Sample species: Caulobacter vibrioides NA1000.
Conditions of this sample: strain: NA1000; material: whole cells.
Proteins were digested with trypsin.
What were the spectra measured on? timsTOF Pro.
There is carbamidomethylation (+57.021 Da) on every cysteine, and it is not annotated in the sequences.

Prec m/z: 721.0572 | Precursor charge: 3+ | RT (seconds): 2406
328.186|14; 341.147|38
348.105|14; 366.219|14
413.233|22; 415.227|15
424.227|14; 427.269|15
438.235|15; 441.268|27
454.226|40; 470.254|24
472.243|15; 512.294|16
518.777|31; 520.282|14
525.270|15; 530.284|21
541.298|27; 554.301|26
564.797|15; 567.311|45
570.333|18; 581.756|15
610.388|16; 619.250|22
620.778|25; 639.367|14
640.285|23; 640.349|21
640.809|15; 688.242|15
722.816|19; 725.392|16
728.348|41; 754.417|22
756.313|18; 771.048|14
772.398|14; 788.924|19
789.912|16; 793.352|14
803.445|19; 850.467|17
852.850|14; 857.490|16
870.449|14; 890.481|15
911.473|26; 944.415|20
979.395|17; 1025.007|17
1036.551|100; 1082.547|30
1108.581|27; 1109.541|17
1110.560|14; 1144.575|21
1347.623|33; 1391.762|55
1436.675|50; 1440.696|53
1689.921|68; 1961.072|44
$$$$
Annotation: y4 at 512.29; y6 +EI at 754.42; y8²⁺ +GQ at 470.25; y9 +P at 1036.55; y9²⁺ at 518.78; y10²⁺ +A at 554.30; y15²⁺ at 788.92; y16 +I at 1689.92; y19 +ASL at 1961.07; b5 at 472.24; b4-H2O at 341.15; b5-H2O at 454.23; b6-H2O at 567.31; b12-NH3 at 1108.58
Suggested sequence: AEASLIN[Deamidated]ALGLAPGQEITHVR
Estimated probability: 50%
Precursor neutral mass: 2160.150 Da